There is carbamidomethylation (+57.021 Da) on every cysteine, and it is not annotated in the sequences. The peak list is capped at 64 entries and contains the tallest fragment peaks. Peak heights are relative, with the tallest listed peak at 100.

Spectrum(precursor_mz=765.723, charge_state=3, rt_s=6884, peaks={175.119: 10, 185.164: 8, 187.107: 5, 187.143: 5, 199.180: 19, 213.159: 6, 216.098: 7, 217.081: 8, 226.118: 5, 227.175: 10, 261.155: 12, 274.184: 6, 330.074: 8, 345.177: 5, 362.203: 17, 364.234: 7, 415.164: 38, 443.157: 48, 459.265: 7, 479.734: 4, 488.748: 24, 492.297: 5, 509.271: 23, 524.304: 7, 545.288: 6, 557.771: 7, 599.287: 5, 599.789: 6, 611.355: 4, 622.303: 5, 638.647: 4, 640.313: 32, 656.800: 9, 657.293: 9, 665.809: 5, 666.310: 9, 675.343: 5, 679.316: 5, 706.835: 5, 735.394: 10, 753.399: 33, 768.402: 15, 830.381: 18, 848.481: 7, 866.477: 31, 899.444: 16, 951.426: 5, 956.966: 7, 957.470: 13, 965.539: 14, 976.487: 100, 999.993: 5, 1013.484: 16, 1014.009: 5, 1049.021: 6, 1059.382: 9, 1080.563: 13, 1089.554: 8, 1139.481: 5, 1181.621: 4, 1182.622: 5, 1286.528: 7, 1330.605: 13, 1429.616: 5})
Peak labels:
261.155	y2 +NK
362.203	y3 +T
509.271	y4 +F
640.313	y5 +M
753.399	y6 +L
866.477	y7 +L
965.539	y8 +V
1080.563	y9 +D
1181.621	y10 +T
227.175	b2 +LL
364.234	b3 +H
492.297	b4 +Q
768.402	b6 +FE
899.444	b7 +M
1013.484	b8 +N
557.771	b9++ +T
1330.605	b11 +TD
665.809	b11++
345.177	y3-NH3
622.303	y5-H2O
957.470	y16-H2O++
599.287	b10-H2O++
656.800	b11-H2O++
657.293	b11-NH3++
706.835	b12-NH3++
199.180	a2
185.164	VL-CO internal
213.159	VL internal
216.098	NT internal
217.081	TD internal
599.789	b10-H2O++ iso1
1182.622	y10 iso1
Candidate sequences:
1) LLHQFEMNTTDVLLMFTNK: very strong
Explained intensity: 49%; Bond coverage: 15 of 18; Species: Bacillus atrophaeus; Precursor neutral mass: 2294.147 Da

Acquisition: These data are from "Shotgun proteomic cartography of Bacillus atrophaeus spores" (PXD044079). The material is from Bacillus atrophaeus ATCC 9372. Sample details: strain: ATCC 9372; material: spores; extract: SDS-PAGE single band, trypsin digest. The protease here was trypsin. Acquisition instrument: Q Exactive HF.